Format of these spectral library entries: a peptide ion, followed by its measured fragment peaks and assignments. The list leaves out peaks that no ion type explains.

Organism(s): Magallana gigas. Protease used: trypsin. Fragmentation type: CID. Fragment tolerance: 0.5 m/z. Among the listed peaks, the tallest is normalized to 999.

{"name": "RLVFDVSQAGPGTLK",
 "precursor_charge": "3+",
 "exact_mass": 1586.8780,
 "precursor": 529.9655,
 "data": [[260.3, 54, "y2"], [386.6, 94, "y8^2"], [409.2, 136, "b7^2"], [430.0, 197, "y9^2"], [473.3, 116, "b8^2"], [509.0, 999, "b9^2"], [515.3, 187, "y5"], [572.4, 598, "y6"], [573.4, 263, "y6 isotope"], [614.6, 112, "b12^2"], [631.5, 122, "b5"], [632.4, 60, "b5 isotope"], [643.4, 354, "y7"], [644.5, 182, "y7 isotope"], [665.2, 113, "b13^2"], [721.7, 88, "b14^2"], [730.5, 191, "b6"], [731.5, 108, "b6 isotope"], [771.5, 61, "y8"], [817.5, 58, "b7"]]}
Estimated confidence: 99%

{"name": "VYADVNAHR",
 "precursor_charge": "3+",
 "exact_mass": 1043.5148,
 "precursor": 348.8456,
 "data": [[136.1, 49, "immonium Y"], [235.2, 208, "a2"], [263.2, 127, "b2"], [298.9, 74, "y5^2"], [383.4, 36, "y3"], [391.9, 999, "y7^2"], [473.4, 477, "y8^2"]]}
Estimated confidence: 99%

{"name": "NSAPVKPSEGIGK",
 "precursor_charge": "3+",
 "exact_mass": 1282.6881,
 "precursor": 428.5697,
 "data": [[202.1, 68, "b2"], [255.2, 33, "b3-18"], [273.2, 52, "b3"], [344.4, 30, "y7^2"], [422.7, 134, "precursor-18^3"], [506.4, 999, "y10^2"], [541.9, 400, "y11^2"], [590.5, 118, "y6"]]}
Estimated confidence: 99%

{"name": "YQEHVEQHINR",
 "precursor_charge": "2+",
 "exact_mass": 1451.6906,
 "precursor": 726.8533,
 "data": [[289.3, 107, "y2"], [292.2, 80, "b2"], [402.4, 118, "y3"], [421.3, 65, "b3"], [517.0, 478, "y8^2"], [522.3, 49, "y4-17"], [530.3, 83, "a4"], [539.4, 410, "y4"], [558.2, 219, "b4"], [559.3, 59, "b4 isotope"], [581.5, 386, "y9^2"], [629.4, 172, "a5"], [640.1, 214, "b10^2"], [657.4, 428, "b5"], [658.3, 121, "b5 isotope"], [667.4, 443, "y5"], [668.4, 128, "y5 isotope"], [717.8, 500, "precursor-18^2"], [778.5, 52, "y6-18"], [779.4, 60, "y6-17"], [786.4, 234, "b6"], [787.4, 77, "b6 isotope"], [796.5, 999, "y6"], [797.5, 305, "y6 isotope"], [895.5, 601, "y7"], [896.5, 230, "y7 isotope"], [914.5, 183, "b7"], [915.6, 76, "b7 isotope"], [1023.5, 47, "a8"], [1032.5, 392, "y8"], [1051.5, 127, "b8"], [1052.5, 53, "b8 isotope"], [1161.6, 252, "y9"], [1162.6, 146, "y9 isotope"], [1164.6, 154, "b9"], [1165.6, 76, "b9 isotope"], [1278.6, 71, "b10"], [1279.6, 48, "b10 isotope"]]}
Estimated confidence: 99%

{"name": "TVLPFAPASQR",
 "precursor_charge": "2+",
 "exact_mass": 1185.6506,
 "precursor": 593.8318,
 "data": [[201.1, 84, "b2"], [285.3, 146, "y2-18"], [314.3, 153, "b3"], [437.3, 999, "y8^2"], [493.8, 754, "y9^2"], [726.5, 70, "b7"], [873.5, 829, "y8"], [986.5, 79, "y9"]]}
Estimated confidence: 98%

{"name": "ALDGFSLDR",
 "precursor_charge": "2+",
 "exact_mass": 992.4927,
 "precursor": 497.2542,
 "data": [[175.2, 37, "y1"], [185.2, 78, "b2"], [300.3, 54, "b3"], [476.3, 52, "a5"], [488.0, 999, "precursor-18^2"], [490.3, 220, "y4"], [591.3, 36, "b6"], [637.4, 108, "y5"], [694.4, 136, "y6"], [809.4, 578, "y7"]]}
Estimated confidence: 99%